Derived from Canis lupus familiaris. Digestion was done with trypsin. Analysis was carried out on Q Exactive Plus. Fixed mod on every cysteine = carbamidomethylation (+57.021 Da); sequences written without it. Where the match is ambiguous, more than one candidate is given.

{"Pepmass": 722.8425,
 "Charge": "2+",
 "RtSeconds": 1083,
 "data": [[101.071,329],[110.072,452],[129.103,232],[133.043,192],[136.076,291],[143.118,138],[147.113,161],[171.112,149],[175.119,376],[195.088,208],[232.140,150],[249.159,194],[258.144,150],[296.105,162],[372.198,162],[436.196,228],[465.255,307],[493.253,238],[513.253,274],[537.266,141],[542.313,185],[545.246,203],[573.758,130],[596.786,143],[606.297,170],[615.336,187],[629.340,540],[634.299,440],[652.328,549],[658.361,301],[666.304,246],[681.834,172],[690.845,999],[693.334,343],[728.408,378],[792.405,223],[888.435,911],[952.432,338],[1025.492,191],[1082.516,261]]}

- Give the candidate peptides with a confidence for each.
  IGQGHCVSGIGM(ox)GR
Reliability: 99%

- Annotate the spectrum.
  m/z 101.071: immonium Q
m/z 110.072: immonium H
m/z 133.043: immonium C(cam)
m/z 143.118: a2
m/z 171.112: b2
m/z 175.119: y1
m/z 232.140: y2
m/z 258.144: internal SGI
m/z 372.198: y4-CH4SO
m/z 436.196: y4
m/z 465.255: a5
m/z 493.253: b5
m/z 513.253: y10-CH4SO 2+
m/z 545.246: y10 2+
m/z 573.758: y11 2+
m/z 606.297: y6
m/z 629.340: y7-CH4SO
m/z 634.299: y13-CH4SO 2+
m/z 666.304: y13 2+
m/z 690.845: p-CH4SO 2+
m/z 693.334: y7
m/z 728.408: y8-CH4SO
m/z 792.405: y8
m/z 888.435: y9-CH4SO
m/z 952.432: y9
m/z 1025.492: y10-CH4SO
m/z 1082.516: y11-CH4SO

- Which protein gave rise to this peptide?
  Fibrillin-1 (FBN1, A0A8C0T391), residues 2681 to 2694; it is shared, with other genes numbering 5.

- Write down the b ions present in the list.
  b2 and b5.

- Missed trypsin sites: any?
  No missed cleavages.